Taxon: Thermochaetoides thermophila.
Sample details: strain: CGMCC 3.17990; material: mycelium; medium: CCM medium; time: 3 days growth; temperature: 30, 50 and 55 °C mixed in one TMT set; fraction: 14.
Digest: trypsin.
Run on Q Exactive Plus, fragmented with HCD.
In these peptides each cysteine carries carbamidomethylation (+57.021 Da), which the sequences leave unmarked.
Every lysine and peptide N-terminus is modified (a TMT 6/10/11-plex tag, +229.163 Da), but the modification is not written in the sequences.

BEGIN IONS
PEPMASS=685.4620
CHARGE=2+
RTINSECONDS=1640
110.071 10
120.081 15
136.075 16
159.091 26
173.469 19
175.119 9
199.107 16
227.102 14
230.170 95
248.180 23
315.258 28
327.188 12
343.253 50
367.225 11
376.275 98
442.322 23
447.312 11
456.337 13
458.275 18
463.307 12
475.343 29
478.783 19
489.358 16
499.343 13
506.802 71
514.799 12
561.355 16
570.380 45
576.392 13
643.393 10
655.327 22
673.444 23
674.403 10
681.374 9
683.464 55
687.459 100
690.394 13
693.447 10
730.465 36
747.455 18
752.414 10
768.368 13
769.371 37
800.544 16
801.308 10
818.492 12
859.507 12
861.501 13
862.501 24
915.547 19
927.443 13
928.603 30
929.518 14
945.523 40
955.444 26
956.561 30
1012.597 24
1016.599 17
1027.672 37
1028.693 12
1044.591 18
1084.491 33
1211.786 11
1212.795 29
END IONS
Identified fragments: 376.275 y1 | 489.358 y2 | 687.459 y4 | 800.544 y5 | 928.603 y7 | 1027.672 y8 | 343.253 b1 | 442.322 b2 | 499.343 b3 | 570.380 b4 | 683.464 b5 | 315.258 a1 | 230.170 cleaved tag
Candidate: IVGALPTIK
How sure: 99%
Error: -1.1 ppm
Share of listed intensity explained: 39%
Source protein: Phosphoglycerate kinase (CTHT_0037370, G0S7X8)
Residues: 41-49
Species: Chaetomium thermophilum
Residues the ladder does not order: P6-T7